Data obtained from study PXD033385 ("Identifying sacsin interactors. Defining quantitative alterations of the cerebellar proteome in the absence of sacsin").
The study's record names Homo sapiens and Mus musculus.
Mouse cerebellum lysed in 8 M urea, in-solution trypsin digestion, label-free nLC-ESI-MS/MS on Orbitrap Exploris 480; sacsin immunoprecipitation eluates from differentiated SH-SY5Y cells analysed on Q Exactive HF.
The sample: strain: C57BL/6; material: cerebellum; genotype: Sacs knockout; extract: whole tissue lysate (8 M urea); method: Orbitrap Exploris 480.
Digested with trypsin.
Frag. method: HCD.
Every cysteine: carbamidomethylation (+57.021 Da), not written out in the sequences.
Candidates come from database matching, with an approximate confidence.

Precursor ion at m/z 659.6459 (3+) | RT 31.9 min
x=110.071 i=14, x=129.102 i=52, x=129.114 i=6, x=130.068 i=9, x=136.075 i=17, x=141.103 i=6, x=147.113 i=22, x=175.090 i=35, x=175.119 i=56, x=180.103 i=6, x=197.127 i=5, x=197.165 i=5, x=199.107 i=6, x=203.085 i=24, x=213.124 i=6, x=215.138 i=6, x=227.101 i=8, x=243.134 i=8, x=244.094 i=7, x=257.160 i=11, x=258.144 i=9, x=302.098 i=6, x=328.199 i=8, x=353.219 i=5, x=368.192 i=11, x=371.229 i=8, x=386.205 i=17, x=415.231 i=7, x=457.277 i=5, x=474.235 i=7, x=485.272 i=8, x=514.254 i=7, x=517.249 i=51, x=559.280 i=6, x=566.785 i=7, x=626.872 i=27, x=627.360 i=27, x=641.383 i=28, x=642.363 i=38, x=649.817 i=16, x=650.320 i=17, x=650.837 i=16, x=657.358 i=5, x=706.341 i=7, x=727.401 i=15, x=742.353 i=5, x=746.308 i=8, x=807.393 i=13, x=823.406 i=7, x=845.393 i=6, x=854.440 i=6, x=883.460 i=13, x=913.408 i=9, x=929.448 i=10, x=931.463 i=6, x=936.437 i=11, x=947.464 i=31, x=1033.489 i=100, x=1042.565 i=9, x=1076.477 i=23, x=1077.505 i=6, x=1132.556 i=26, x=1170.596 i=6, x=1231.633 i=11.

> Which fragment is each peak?
129.10 (y1-H2O+) | 129.11 (imm. R) | 147.11 (y1+) | 175.09 (a2+) | 203.09 (b2+) | 302.10 (int(EGD)) | 517.25 (y9++) | 566.79 (y10++) | 706.34 (y6+) | 746.31 (b7+) | 807.39 (y7+) | 823.41 (y15++) | 936.44 (y8+) | 1033.49 (y9+) | 1132.56 (y10+) | 1231.63 (y11+)

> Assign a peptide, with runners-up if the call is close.
MAEGDELVVPETSDNSRK
Conf.: 0.99

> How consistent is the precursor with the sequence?
The computed m/z is 659.6458; the error is therefore +0.1 ppm.

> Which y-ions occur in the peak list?
y1, y6, y7, y8, y9, y10, y11 and y15.